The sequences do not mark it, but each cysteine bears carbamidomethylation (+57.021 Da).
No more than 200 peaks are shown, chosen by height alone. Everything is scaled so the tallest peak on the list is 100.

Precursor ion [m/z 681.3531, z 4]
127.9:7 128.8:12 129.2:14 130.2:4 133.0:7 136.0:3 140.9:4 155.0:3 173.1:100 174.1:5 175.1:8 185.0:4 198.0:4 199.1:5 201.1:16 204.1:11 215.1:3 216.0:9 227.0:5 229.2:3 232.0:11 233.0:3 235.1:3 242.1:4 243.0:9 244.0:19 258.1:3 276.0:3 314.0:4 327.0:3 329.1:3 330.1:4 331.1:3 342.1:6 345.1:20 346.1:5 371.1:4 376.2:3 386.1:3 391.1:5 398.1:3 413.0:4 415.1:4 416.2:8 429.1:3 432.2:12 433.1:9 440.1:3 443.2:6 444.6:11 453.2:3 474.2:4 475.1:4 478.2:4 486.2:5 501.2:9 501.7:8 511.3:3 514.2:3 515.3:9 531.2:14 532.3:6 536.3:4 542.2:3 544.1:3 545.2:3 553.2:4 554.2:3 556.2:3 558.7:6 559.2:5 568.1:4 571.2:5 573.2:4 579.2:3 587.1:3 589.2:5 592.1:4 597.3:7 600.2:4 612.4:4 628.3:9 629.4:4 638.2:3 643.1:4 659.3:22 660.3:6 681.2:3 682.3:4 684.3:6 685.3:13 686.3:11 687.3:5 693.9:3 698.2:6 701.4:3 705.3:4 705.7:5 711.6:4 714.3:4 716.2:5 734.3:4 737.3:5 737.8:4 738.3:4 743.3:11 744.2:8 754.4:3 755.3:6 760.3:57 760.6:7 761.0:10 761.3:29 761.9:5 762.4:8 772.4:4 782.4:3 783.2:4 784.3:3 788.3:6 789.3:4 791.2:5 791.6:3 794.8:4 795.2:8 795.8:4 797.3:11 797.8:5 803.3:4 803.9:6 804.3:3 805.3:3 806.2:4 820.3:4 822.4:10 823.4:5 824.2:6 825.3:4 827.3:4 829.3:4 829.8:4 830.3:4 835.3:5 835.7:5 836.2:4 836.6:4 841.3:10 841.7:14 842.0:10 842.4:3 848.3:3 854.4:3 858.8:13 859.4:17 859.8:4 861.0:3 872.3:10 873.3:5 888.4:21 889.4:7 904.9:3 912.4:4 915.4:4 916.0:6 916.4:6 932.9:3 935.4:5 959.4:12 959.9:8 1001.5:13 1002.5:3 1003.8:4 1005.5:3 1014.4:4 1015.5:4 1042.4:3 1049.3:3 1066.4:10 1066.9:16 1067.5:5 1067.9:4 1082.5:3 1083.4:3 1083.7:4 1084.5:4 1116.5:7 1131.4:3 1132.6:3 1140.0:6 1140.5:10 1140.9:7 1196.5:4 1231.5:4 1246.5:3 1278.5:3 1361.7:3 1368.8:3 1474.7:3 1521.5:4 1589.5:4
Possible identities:
1. TVNQFSQ(deam)SIKDLEDDLKTQVSAVR (confidence 55%)
2. TVN(deam)QFSQSIKDLEDDLKTQVSAVR (confidence 25%)
3. TVNQ(deam)FSQSIKDLEDDLKTQVSAVR (confidence 5%)
4. other (confidence 15%)
The fragments leave the site open.
Protein: Rho termination factor-like (Tery_0149, Q11A30)
Residues: 25-48
What each peak is for the first candidate: 173.1 -> a_2 | 175.1 -> y_1 | 201.1 -> b_2 | 345.1 -> y_3 | 432.2 -> y_4 | 443.2 -> b_4 | 444.6 -> y_8²⁺ | 501.2 -> y_9²⁺ | 531.2 -> y_5 | 532.3 -> y_5+i | 659.3 -> y_6 | 743.3 -> y_7-NH3 | 760.3 -> y_7 | 761.0 -> y_20³⁺ | 806.2 -> b_7 | 841.7 -> y_22³⁺ | 859.4 -> y_15²⁺ | 888.4 -> y_8 | 889.4 -> y_8+i | 959.4 -> y_17²⁺ | 1001.5 -> y_9 | 1002.5 -> y_9+i | 1066.9 -> y_19²⁺ | 1140.5 -> y_20²⁺

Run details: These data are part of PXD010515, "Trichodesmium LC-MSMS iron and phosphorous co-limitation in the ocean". This sample is of Trichodesmium erythraeum IMS101 origin. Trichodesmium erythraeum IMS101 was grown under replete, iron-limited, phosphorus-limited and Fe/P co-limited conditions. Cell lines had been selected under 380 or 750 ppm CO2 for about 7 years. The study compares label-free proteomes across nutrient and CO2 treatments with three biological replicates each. Recorded for this sample: strain: IMS101. Protein cleavage by trypsin. Instrument used: Orbitrap Fusion. Fragment masses are of low resolution, good to about 0.5 m/z.